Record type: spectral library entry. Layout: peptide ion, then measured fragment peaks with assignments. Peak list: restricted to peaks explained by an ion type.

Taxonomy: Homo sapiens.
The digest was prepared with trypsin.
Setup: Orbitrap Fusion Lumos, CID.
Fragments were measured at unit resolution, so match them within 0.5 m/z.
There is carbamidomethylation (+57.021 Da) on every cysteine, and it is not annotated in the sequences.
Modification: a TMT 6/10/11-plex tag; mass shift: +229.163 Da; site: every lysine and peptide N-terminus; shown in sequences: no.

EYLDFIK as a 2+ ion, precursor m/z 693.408
750.47	100 = b4
636.53	99 = y3
1027.72	28 = y6
751.48	28 = y4
376.35	26 = y1
1010.60	20 = b6
897.52	20 = b5
522.36	19 = b2
864.58	18 = y5
635.42	17 = b3
359.27	17 = b1
489.41	13 = y2
684.49	11 = prec-H2O++
331.26	7 = a1
1028.65	5 = y6 isotope
494.32	5 = a2
607.42	3 = a3
982.61	2 = a6
1011.67	2 = b6 isotope
377.37	1 = y1 isotope
898.42	1 = b5 isotope
752.45	1 = y4 isotope
Match probability: 0.99

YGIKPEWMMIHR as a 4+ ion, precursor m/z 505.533
667.29	100 = b7++
574.16	91 = b6++
460.81	66 = b4++
556.33	49 = y4
425.28	30 = y3
557.37	24 = y4 isotope
437.40	18 = y6++
550.62	16 = y8++
798.28	16 = b9++
732.38	15 = b8++
687.42	14 = y5
312.17	13 = y2
426.29	10 = y3 isotope
688.36	8 = y5 isotope
278.76	8 = y4++
159.10	6 = imm W
175.16	3 = y1
873.45	2 = y6
365.33	2 = a1
Match probability: 0.99